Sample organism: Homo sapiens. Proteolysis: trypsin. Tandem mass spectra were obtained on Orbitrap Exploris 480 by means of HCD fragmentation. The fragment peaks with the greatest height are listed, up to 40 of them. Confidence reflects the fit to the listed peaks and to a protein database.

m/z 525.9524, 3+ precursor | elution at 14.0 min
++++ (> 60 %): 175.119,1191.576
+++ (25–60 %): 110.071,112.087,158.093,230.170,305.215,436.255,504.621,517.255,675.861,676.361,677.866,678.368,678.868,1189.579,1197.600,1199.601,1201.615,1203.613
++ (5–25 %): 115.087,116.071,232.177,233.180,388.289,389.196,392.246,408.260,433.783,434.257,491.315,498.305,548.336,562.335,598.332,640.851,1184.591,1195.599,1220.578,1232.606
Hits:
1) (tmtpro)-EK(tmtpro)EQM(ox)MR (confidence 65%)
2) (tmtpro)-EK(tmtpro)EQMM(ox)R (confidence 30%)
Species: Homo sapiens | Observed mass: 1574.835 Da
Ions assigned for the leading candidate: 112.09 [imm. R-NH3], 158.09 [y1-NH3], 175.12 [y1], 305.22 [cleaved tag], 389.20 [y3-CH4SO], 433.78 [b2++], 434.26 [b1], 498.31 [b3++], 504.62 [prec-CH4SO+++], 517.26 [y4-CH4SO], 562.34 [b4++]